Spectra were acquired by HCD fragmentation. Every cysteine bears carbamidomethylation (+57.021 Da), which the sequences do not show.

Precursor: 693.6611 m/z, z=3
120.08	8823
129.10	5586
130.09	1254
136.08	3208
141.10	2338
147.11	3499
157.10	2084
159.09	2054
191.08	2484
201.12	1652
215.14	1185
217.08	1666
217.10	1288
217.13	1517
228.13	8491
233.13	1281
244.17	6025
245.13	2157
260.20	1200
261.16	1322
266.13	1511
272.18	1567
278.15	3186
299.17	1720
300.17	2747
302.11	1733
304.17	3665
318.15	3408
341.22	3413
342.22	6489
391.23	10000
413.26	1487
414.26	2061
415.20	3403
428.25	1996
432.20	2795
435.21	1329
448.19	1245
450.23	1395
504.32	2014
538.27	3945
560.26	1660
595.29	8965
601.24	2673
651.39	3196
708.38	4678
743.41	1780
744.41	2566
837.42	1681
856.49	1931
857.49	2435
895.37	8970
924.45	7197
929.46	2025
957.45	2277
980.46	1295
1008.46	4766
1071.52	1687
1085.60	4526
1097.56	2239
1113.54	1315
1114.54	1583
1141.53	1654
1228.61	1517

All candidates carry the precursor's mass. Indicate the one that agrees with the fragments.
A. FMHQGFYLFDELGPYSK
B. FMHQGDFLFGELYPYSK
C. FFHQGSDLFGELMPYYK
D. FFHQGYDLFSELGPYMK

Answer: D, FFHQGYDLFSELGPYMK. The counts of b and y ions that match are 1 for A, 2 for B, 3 for C and 13 for D.

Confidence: very high, 99%
Fragment matches: [(147.11, "y1"), (278.15, "y2"), (538.27, "y4"), (595.29, "y5"), (708.38, "y6"), (837.42, "y7"), (924.45, "y8"), (1071.52, "y9"), (432.20, "b3"), (560.26, "b4"), (895.37, "b7"), (448.19, "b7(2+)"), (1008.46, "b8"), (129.10, "y1-H2O"), (130.09, "y1-NH3"), (957.45, "y16-H2O(2+)"), (980.46, "a8"), (318.15, "internal GPY"), (120.08, "imm. F"), (136.08, "imm. Y")]